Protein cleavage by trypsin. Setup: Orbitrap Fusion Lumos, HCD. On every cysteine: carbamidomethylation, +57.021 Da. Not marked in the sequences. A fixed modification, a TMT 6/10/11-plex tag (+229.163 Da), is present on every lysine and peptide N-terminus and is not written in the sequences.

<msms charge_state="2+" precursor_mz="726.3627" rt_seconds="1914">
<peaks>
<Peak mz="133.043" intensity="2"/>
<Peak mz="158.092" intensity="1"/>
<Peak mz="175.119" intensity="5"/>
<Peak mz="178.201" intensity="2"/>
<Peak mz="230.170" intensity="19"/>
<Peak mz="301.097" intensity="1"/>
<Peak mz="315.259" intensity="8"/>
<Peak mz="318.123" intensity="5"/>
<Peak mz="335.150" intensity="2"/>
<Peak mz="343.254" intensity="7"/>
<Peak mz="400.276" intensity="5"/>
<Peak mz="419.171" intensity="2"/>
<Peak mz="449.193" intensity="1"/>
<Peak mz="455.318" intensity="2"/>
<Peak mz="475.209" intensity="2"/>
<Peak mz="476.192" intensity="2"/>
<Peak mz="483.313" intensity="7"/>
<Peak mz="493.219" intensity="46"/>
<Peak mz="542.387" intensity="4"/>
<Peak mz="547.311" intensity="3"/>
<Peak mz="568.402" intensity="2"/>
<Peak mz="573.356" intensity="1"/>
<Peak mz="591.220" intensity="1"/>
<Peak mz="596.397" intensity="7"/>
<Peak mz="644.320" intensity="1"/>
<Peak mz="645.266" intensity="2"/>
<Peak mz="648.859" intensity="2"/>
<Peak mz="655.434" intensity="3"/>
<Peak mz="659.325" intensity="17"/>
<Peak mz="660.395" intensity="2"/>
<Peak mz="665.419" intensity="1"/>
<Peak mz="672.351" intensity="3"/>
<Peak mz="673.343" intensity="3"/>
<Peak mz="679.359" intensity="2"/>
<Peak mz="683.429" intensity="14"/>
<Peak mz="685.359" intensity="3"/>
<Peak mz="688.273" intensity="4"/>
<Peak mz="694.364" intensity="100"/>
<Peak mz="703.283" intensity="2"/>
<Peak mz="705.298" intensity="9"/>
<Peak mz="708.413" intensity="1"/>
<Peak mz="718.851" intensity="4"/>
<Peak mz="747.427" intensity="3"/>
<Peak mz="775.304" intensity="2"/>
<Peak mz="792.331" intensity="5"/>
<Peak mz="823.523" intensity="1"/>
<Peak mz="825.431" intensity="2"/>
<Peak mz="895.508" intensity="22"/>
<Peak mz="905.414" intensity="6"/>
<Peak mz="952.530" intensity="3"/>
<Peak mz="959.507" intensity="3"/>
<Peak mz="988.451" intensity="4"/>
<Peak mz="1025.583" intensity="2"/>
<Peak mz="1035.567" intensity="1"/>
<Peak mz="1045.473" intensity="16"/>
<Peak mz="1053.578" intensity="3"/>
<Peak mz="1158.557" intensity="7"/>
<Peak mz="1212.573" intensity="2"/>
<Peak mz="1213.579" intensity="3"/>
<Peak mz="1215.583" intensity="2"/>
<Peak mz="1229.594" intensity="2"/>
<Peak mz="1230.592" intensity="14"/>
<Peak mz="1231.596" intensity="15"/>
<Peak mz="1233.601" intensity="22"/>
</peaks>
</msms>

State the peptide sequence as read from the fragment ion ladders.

Precursor m/z 726.3627, charge 2+, neutral mass 1450.711 Da.

y series, read from the C-terminus, starting from water plus a proton (19.018):
y1 175.119: +156.101 = R
y2 335.150: +160.031 = C(+57.02)
y4 493.219: +158.069 = a gap (could be A + S, or G + T, in either order)
y6 705.298: +212.079 = a gap (could be D + P, in either order)
y7 792.331: +87.033 = S
y8 905.414: +113.083 = L/I
The gap from the last y ion to the whole peptide (MH+) is 546.30, which corresponds to an open gap

b ions read from the N-terminal end; the starting point is a proton (1.007):
b1 343.254: +342.247 = L/I with the terminal +229.16
b2 400.276: +57.022 = G
b3 547.311: +147.035 = M(+15.99)
b4 660.395: +113.084 = L/I
b5 747.427: +87.032 = S
b7 959.507: +212.080 = a gap (could be D + P, in either order)

Sequence with mass gaps: LGM(+15.99)LS(212.080 Da)(158.069 Da)CR. L stands for leucine or isoleucine, which have the same mass.

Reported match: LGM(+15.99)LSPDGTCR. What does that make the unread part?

The gap of 212.080 is PD, calculated 212.080.
The gap of 158.069 is GT, calculated 158.069.
The peptide's calculated mass is 1450.711 Da.

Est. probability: 0.99
Assigned peaks: imm C(cam) = 133.043 | y1-NH3 = 158.092 | y1 = 175.119 | intact tag = 230.170 | a1 = 315.259 | y2-NH3 = 318.123 | y2 = 335.150 | b1 = 343.254 | b2 = 400.276 | y3-NH3 = 419.171 | y4-H2O = 475.209 | y4-NH3 = 476.192 | b3-CH4SO = 483.313 | y4 = 493.219 | b3 = 547.311 | y5-NH3 = 591.220 | b4-CH4SO = 596.397 | b4 = 660.395 | b5-CH4SO = 683.429 | y6-NH3 = 688.273 | precursor-CH4SO(2+) = 694.364 | y6 = 705.298 | b5 = 747.427 | y7-NH3 = 775.304 | y7 = 792.331 | b7-CH4SO = 895.508 | y8 = 905.414 | b8-CH4SO = 952.530 | b7 = 959.507 | y9-CH4SO = 988.451 | y10-CH4SO = 1045.473 | b9-CH4SO = 1053.578